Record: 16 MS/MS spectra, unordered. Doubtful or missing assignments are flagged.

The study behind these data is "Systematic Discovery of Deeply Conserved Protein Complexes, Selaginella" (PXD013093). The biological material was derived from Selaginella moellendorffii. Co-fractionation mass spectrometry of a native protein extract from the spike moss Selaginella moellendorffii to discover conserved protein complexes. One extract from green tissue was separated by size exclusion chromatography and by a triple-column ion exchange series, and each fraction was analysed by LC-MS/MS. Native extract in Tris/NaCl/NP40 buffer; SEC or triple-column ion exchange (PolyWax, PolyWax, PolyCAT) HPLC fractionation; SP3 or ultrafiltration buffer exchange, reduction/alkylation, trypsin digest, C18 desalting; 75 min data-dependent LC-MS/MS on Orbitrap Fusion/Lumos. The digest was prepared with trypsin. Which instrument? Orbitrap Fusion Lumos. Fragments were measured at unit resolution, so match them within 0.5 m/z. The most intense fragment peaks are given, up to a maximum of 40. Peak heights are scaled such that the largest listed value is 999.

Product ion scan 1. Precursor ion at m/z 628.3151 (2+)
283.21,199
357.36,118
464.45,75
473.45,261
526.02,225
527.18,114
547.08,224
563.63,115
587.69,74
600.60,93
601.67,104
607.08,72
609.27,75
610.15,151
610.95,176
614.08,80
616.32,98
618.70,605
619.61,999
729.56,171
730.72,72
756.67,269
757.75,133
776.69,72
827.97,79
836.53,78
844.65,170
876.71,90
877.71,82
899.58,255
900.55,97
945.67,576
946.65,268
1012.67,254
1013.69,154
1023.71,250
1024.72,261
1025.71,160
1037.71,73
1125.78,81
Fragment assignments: 357.36 (y3 +LPK) | 600.60 (y5 +KD) | 729.56 (y6 +E) | 844.65 (y7 +D) | 945.67 (y8 +T) | 473.45 (y8++) | 547.08 (y9++ +F) | 899.58 (b7) | 1012.67 (b8 +L) | 464.45 (y8-H2O++) | 283.21 (a2) | 619.61 (precursor-H2O++) | 730.72 (y6 iso1) | 900.55 (b7 iso1) | 946.65 (y8 iso1) | 1013.69 (b8 iso1)
Potential peptides:
1. YFTDEKDLPK, 99%

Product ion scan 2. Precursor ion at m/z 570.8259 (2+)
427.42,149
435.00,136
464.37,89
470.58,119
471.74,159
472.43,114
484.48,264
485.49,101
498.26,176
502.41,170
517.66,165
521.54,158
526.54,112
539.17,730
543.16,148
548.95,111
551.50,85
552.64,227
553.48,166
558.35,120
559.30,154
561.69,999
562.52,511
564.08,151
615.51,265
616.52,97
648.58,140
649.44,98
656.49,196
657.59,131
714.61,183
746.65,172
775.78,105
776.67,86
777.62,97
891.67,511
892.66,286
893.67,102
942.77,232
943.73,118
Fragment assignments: 502.41 (y4) | 615.51 (y5 +L) | 714.61 (y6 +V) | 942.77 (y8 +DL) | 521.54 (y9++ +V) | 427.42 (b4) | 526.54 (b5 +V) | 561.69 (precursor-H2O++) | 616.52 (y5 iso1) | 943.73 (y8 iso1)
Potential peptides:
1. VVDLVLHM(+15.99)AK, 99%

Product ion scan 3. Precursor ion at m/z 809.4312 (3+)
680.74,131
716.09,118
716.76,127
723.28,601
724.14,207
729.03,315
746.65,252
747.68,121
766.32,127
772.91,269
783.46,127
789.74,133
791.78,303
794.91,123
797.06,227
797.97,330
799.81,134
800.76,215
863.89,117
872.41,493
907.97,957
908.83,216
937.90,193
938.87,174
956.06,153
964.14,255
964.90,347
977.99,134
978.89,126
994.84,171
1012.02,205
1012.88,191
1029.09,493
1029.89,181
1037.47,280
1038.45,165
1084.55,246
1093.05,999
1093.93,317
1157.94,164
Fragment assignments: 716.09 (y12++) | 772.91 (y13++ +L) | 872.41 (y15++ +QA) | 907.97 (y16++ +A) | 964.14 (y17++ +L) | 1093.05 (y19++ +QE) | 729.03 (y19+++)
Potential peptides:
1. IEQELAQALANLEEQKQETLK, 90%

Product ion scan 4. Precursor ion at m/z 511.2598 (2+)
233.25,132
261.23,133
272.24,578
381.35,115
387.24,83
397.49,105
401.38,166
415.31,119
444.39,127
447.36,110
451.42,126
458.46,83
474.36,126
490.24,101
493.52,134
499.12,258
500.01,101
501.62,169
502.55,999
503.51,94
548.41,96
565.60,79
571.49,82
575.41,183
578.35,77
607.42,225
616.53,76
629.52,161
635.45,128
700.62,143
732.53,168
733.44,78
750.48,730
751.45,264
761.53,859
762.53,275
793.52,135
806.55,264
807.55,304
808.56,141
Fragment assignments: 272.24 (y2 +PR) | 387.24 (y3 +D) | 474.36 (y4 +S) | 575.41 (y5 +T) | 761.53 (y6 +W) | 381.35 (y6++) | 261.23 (b2 +LF) | 447.36 (b3 +W) | 548.41 (b4 +T) | 635.45 (b5 +S) | 750.48 (b6 +D) | 732.53 (b6-H2O) | 233.25 (a2) | 607.42 (a5) | 502.55 (precursor-H2O++) | 751.45 (b6 iso1) | 762.53 (y6 iso1)
Potential peptides:
1. LFWTSDPR, 99%

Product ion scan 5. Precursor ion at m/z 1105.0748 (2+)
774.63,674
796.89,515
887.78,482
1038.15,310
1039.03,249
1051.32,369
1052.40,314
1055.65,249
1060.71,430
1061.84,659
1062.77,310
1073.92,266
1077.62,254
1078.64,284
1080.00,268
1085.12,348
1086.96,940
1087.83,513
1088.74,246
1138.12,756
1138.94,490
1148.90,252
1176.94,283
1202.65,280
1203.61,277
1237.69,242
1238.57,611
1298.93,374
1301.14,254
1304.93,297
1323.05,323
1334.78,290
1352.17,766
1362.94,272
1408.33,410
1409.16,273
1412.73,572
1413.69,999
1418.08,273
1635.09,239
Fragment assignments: 774.63 (y7) | 887.78 (y8 +I) | 1073.92 (y10 +SV) | 1362.94 (y13 +SSD) | 1323.05 (b13) | 1304.93 (b13-H2O) | 1418.08 (b14-H2O) | 1055.65 (y20++ or y10-H2O)
Potential peptides:
1. VFTIGSLESSDSVISVNDLAR, 90%

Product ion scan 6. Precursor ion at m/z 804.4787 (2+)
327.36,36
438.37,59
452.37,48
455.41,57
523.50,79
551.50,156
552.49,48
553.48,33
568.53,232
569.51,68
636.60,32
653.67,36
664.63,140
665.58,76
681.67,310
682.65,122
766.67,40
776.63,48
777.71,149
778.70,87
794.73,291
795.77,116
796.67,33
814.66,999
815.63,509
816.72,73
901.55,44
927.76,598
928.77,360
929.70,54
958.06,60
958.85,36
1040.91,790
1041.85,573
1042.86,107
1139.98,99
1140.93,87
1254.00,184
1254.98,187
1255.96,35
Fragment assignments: 814.66 (y8) | 927.76 (y9 +L) | 1040.91 (y10 +I) | 1139.98 (y11 +V) | 1254.00 (y12 +N) | 568.53 (b6) | 681.67 (b7 +I) | 794.73 (b8 +L) | 452.37 (b5-NH3) | 551.50 (b6-NH3) | 664.63 (b7-NH3) | 776.63 (b8-H2O) | 777.71 (b8-NH3) | 327.36 (a4) | 653.67 (a7) | 766.67 (a8) | 552.49 (b6-NH3 iso1) | 569.51 (b6 iso1) | 665.58 (b7-NH3 iso1) | 682.65 (b7 iso1) | 778.70 (b8-NH3 iso1) | 815.63 (y8 iso1) | 928.77 (y9 iso1) | 1041.85 (y10 iso1) | 1140.93 (y11 iso1)
Potential peptides:
1. IGAINVILPTADLAAR, 90%

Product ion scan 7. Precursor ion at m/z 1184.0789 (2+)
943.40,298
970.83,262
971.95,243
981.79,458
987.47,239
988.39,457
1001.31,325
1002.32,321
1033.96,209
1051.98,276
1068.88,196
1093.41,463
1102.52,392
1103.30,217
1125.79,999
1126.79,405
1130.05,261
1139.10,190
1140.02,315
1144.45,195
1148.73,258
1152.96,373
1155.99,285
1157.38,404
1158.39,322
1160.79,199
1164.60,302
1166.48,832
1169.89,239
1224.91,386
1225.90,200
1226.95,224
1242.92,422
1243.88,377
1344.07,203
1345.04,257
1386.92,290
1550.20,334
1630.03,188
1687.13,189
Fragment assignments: 1125.79 (y11) | 1386.92 (y14 +SSS) | 1687.13 (y16 +NW) | 981.79 (b8) | 1068.88 (b9 +S) | 1155.99 (b10 +S) | 1242.92 (b11 +S) | 1224.91 (b11-H2O) | 1126.79 (y11 iso1) | 1225.90 (b11-H2O iso1) | 1243.88 (b11 iso1)
Potential peptides:
1. FLHALVNWSSSPSTTTTTSTTQ, 60%

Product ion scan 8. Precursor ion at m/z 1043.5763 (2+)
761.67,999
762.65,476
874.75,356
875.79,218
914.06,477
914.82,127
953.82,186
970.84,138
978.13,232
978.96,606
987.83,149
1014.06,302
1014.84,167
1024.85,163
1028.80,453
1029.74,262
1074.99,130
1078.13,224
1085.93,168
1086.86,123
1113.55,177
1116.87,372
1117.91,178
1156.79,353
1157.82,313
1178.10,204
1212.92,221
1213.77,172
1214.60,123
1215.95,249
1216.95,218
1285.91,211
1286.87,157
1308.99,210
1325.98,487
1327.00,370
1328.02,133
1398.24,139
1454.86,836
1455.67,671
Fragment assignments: 761.67 (y7) | 874.75 (y8 +L) | 987.83 (y9 +L) | 1116.87 (y10 +E) | 1215.95 (y11 +V) | 1212.92 (b12) | 1325.98 (b13 +L) | 762.65 (y7 iso1) | 875.79 (y8 iso1) | 1117.91 (y10 iso1) | 1213.77 (b12 iso1) | 1216.95 (y11 iso1) | 1327.00 (b13 iso1)
Potential peptides:
1. AASGDLENLVELLPGFLSLK, 90%

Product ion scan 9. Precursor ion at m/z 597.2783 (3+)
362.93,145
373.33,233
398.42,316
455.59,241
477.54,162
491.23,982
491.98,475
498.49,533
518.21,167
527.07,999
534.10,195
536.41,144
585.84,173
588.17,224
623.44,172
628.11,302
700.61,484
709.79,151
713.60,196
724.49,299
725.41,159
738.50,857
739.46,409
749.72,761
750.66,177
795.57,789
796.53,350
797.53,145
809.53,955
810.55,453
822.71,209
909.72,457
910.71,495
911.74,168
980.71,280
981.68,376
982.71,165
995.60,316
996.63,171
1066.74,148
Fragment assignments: 373.33 (y3 +PEK) | 536.41 (y4 +Y) | 623.44 (y5 +S) | 738.50 (y6 +D) | 809.53 (y7 +A) | 995.60 (y8 +W) | 498.49 (y8++) | 1066.74 (y9 +A) | 534.10 (y9++) | 724.49 (b5) | 362.93 (b5++) | 795.57 (b6 +A) | 398.42 (b6++) | 981.68 (b7 +W) | 491.23 (b7++) | 527.07 (b8++ +A) | 628.11 (b10++ +DS) | 709.79 (b11++ +Y) | 822.71 (b13++ +PE) | 700.61 (b11-H2O++) | 725.41 (b5 iso1) | 739.46 (y6 iso1) | 796.53 (b6 iso1) | 810.55 (y7 iso1) | 982.71 (b7 iso1) | 996.63 (y8 iso1)
Potential peptides:
1. RYEFQAWADSYPEK, 99%

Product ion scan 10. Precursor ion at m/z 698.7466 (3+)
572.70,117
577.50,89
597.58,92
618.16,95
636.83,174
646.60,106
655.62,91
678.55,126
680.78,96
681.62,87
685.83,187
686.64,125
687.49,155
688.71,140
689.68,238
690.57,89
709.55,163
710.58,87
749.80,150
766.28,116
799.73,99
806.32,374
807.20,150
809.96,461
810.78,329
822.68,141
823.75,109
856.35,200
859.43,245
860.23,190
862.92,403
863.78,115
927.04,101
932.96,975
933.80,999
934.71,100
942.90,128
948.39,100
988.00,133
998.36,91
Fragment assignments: 709.55 (y6) | 822.68 (y7 +I) | 806.32 (y15++) | 862.92 (y16++ +I) | 636.83 (b12++ or y12++)
Potential peptides:
1. (+42.01)-AEKILILGATGYIGKYITK, 98%

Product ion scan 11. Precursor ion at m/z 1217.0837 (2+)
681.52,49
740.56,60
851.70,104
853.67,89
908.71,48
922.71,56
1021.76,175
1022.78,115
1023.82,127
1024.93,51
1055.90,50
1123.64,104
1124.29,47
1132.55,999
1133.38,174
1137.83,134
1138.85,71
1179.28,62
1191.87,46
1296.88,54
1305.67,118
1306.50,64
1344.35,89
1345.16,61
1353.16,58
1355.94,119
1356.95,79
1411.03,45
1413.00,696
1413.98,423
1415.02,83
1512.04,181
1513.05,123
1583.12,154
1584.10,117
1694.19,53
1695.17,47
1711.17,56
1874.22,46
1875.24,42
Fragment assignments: 740.56 (y6) | 853.67 (y7 +L) | 1023.82 (y9 +GL) | 1137.83 (y10 +N) | 1355.94 (y12 +FA) | 1413.00 (y13 +G) | 1512.04 (y14 +V) | 1583.12 (y15 +A) | 1711.17 (y16 +Q) | 1874.22 (y17 +Y) | 851.70 (b7) | 922.71 (b8 +A) | 1021.76 (b9 +V) | 1296.88 (b12 +GFA) | 1411.03 (b13 +N) | 1694.19 (b16 +GLL) | 1191.87 (y11-NH3) | 1022.78 (b9 iso1) | 1024.93 (y9 iso1) | 1138.85 (y10 iso1) | 1356.95 (y12 iso1) | 1413.98 (y13 iso1) | 1513.05 (y14 iso1) | 1584.10 (y15 iso1) | 1695.17 (b16 iso1) | 1875.24 (y17 iso1)
Potential peptides:
1. GIPYEYQAVGFANGLLDDEFSK, 90%

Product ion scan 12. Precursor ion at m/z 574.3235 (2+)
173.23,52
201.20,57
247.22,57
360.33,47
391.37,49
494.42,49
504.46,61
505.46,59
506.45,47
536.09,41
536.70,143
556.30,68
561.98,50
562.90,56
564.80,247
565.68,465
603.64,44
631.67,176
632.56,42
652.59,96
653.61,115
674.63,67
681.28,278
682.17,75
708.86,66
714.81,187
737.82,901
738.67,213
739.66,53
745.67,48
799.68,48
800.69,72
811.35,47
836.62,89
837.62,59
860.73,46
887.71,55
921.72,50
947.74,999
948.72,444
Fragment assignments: 391.37 (y3 +MLK) | 504.46 (y4 +I) | 603.64 (y5 +V) | 674.63 (y6 +A) | 745.67 (y7 +A) | 947.74 (y9 +SD) | 201.20 (b2 +TV) | 173.23 (a2) | 565.68 (precursor-H2O++) | 948.72 (y9 iso1)
Potential peptides:
1. TVSDAAVIMLK, 99%

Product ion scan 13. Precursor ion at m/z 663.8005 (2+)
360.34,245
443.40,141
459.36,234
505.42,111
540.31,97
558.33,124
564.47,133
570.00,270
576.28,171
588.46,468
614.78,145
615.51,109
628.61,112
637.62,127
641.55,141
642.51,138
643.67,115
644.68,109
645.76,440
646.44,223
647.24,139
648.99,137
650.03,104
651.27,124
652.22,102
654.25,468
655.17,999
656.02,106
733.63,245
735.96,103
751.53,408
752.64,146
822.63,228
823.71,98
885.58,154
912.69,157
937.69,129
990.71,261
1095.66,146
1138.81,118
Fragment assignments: 360.34 (y3 +QGR) | 459.36 (y4 +V) | 588.46 (y5 +E) | 751.53 (y6 +Y) | 822.63 (y7 +A) | 937.69 (y8 +D) | 1138.81 (y10 +SN) | 570.00 (y10++) | 505.42 (b5) | 576.28 (b6 +A) | 1095.66 (b10) | 558.33 (b6-H2O) | 655.17 (precursor-H2O++) | 752.64 (y6 iso1) | 823.71 (y7 iso1)
Potential peptides:
1. STSNDAYEVQGR, 99%

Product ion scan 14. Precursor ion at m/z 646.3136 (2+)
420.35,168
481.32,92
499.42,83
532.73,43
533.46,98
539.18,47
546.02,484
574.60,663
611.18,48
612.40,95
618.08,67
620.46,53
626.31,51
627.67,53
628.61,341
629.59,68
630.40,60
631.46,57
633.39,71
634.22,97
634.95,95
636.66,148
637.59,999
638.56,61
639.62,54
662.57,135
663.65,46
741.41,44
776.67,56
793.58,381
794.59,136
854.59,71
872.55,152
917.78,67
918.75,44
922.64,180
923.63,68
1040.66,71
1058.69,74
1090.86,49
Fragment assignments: 420.35 (y4) | 533.46 (y5 +I) | 662.57 (y6 +E) | 793.58 (y7 +M) | 922.64 (y8 +E) | 546.02 (y10++ +PA) | 574.60 (y11++ +G) | 618.08 (y12++ +S) | 499.42 (b6) | 630.40 (b7 +M) | 872.55 (b9 +EI) | 1058.69 (b11 +SV) | 481.32 (b6-H2O) | 612.40 (b7-H2O) | 741.41 (b8-H2O) | 854.59 (b9-H2O) | 1040.66 (b11-H2O) | 637.59 (precursor-H2O++) | 663.65 (y6 iso1) | 794.59 (y7 iso1) | 923.63 (y8 iso1)
Potential peptides:
1. GSGPAEMEISVSK, 99%

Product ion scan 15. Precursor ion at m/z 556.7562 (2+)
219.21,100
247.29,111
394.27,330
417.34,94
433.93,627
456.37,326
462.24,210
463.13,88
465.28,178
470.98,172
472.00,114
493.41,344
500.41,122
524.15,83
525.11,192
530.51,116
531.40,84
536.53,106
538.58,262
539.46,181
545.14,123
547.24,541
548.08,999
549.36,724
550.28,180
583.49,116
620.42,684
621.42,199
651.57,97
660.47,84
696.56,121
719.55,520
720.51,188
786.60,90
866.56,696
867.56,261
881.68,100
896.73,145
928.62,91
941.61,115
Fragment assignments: 462.24 (y4) | 549.36 (y5 +S) | 620.42 (y6 +A) | 719.55 (y7 +V) | 866.56 (y8 +M(+15.99)) | 433.93 (y8++) | 247.29 (b2 +FV) | 394.27 (b3 +M(+15.99)) | 493.41 (b4 +V) | 651.57 (b6 +AS) | 219.21 (a2) | 548.08 (precursor-H2O++) | 463.13 (y4 iso1) | 550.28 (y5 iso1) | 621.42 (y6 iso1) | 720.51 (y7 iso1) | 867.56 (y8 iso1)
Potential peptides:
1. FVM(+15.99)VASDDGR, 99%

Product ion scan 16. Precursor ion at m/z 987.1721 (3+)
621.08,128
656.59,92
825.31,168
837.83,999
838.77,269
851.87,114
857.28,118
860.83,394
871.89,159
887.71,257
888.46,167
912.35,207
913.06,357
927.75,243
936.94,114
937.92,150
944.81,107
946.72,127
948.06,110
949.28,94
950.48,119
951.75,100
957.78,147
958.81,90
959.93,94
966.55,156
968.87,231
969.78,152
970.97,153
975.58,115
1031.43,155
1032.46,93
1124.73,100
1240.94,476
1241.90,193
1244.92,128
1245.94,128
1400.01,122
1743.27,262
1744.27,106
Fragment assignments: 957.78 (y9) | 1240.94 (y12 +PDA) | 621.08 (y12++) | 656.59 (y13++ +A) | 825.31 (b15++) | 966.55 (b18++ +APD) | 851.87 (b16-H2O++) | 860.83 (y8 or b16++) | 958.81 (y9 iso1) | 1241.90 (y12 iso1)
Potential peptides:
1. AQEVLTHPWIMEGGVAPDAPIDSAVLSR, 60%